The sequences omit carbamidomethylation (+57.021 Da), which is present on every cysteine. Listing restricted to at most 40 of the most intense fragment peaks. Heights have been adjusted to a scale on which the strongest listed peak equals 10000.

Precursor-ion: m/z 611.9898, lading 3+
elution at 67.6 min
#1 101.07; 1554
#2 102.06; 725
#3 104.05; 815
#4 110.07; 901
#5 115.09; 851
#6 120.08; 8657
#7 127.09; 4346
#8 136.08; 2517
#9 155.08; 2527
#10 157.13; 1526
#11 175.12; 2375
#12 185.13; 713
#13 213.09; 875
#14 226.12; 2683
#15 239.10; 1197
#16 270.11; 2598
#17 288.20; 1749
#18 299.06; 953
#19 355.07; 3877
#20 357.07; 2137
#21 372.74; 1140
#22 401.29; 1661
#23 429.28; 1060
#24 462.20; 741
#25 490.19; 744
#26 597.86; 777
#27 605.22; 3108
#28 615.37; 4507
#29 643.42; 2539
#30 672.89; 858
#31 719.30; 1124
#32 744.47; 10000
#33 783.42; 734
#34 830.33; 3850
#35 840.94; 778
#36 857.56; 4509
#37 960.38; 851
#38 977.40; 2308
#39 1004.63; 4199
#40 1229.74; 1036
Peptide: GPDGYDPQFITKLLRN (confidence 99%)
Molecular formula: C83H128N22O25; Share of listed intensity explained: 74%; Protein: Helicase MOV-10 (MOV10, Q9HCE1); Order not fixed by the main ion series: G1-P2, G4-Y5, P7-Q8, K12-N16
Peak annotations: 101.07: immonium Q, 120.08: immonium F, 127.09: a2, 136.08: immonium Y, 155.08: b2, 213.09: int. PD, 226.12: int. PQ, 270.11: b3, 372.74: y6++, 429.28: y7++, 462.20: a5, 490.19: b5, 605.22: b6, 615.37: y10++, 643.42: y5, 672.89: y11++, 744.47: y6, 830.33: b8, 857.56: y7, 977.40: b9, 1004.63: y8, 1229.74: y10

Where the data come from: The sample material stems from Homo sapiens. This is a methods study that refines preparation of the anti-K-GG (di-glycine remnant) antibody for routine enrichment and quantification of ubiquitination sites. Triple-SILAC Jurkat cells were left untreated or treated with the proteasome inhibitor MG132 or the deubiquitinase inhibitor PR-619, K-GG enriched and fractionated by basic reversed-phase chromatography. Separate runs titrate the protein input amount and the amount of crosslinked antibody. The sample: strain: Jurkat; extract: K-GG peptide immunoprecipitation; method: SILAC triple labelling (light/medium/heavy), basic reversed-phase fractionation; fraction: basic reversed-phase fraction 1. Fragmentation by HCD.